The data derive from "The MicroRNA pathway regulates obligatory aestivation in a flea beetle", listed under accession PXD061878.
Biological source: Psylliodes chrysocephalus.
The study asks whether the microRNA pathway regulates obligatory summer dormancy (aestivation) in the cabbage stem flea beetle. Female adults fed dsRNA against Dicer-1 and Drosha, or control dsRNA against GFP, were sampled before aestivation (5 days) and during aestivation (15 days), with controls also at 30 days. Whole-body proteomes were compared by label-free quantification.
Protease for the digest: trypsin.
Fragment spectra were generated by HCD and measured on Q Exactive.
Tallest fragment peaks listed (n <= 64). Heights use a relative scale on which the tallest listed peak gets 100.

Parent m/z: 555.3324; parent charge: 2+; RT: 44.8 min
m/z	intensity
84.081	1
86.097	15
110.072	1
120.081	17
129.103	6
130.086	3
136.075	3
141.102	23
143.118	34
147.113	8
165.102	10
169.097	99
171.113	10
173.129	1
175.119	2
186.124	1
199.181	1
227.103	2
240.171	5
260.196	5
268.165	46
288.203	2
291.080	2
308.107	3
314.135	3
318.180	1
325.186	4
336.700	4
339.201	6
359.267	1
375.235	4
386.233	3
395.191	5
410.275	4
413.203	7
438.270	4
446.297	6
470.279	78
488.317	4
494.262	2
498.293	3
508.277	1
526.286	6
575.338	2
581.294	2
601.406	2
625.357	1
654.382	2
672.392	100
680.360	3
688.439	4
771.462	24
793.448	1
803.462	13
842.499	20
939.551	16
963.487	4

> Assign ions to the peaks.
y1 147.113
y2 260.196
y3 359.267
y4 446.297
y5 575.338
y6 672.392
y6^2+ 336.700
y7 771.462
y7^2+ 386.233
y8 842.499
y9 939.551
y9^2+ 470.279
b2 171.113
b3 268.165
b4 339.201
b5 438.270
y1-H2O 129.103
y1-NH3 130.086
y6-H2O 654.382
a2 143.118
a3 240.171
a5 410.275
PA-CO internal 141.102
PA internal 169.097
PE internal 227.103
PES internal 314.135
VPES internal 413.203
PAVPE internal 494.262
PESVL internal 526.286
PAVPES internal 581.294
Imm-K-NH3 84.081
Imm-L/I 86.097

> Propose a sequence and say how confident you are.
* GLPAVPESVLK (very high)
Looks chimeric with: FC(cam)DSLISIR/2 at m/z 555.78, with y1 175.119, y2 288.203, b2 308.107, y3 375.235, y4 488.317, y5 601.406, y6 688.439, y7 803.462, y8 963.487